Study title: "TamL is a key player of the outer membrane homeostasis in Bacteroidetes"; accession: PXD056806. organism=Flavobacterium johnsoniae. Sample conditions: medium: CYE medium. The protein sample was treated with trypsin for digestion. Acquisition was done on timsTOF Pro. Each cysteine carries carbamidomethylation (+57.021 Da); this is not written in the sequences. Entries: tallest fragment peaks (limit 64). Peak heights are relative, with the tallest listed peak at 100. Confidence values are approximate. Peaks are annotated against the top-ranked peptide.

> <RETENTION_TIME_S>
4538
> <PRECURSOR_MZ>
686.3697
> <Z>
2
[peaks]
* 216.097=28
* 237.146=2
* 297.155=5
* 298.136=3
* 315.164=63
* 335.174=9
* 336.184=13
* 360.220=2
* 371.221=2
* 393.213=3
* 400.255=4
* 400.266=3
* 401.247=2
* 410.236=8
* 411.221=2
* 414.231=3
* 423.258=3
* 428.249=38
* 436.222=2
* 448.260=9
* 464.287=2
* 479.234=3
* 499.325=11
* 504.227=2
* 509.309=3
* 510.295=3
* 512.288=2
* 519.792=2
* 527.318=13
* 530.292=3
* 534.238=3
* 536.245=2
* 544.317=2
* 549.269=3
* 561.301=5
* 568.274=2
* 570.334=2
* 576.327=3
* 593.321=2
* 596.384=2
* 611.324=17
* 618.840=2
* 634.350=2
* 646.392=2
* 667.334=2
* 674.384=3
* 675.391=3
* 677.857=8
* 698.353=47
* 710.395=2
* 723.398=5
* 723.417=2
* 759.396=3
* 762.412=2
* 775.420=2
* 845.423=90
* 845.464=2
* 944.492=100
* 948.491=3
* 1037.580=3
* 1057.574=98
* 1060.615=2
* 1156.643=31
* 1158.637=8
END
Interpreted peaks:
y3 +GMK: 335.17
y4 +I: 448.26
y5 +Y: 611.32
y6 +S: 698.35
y7 +F: 845.42
y8 +V: 944.49
y9 +L: 1057.57
y10 +V: 1156.64
b2 +SQ: 216.10
b3 +V: 315.16
b4 +L: 428.25
b5 +V: 527.32
b6 +F: 674.38
b3-18: 297.16
b3-17: 298.14
b4-18: 410.24
b4-17: 411.22
b5-18: 509.31
b5-17: 510.30
a4: 400.26
a5: 499.33
a6: 646.39
precursor-17^2+: 677.86
First choice: SQVLVFSYIGMK
Estimated confidence: very high
Modified residues: none | Elemental formula: C64H102N14O17S | Monoisotopic mass: 1370.7268 Da | Precursor mass error: -1.4 ppm | Explained intensity: 83% | Cleavages seen: 8 of 11 | Precursor neutral mass: 1370.725 Da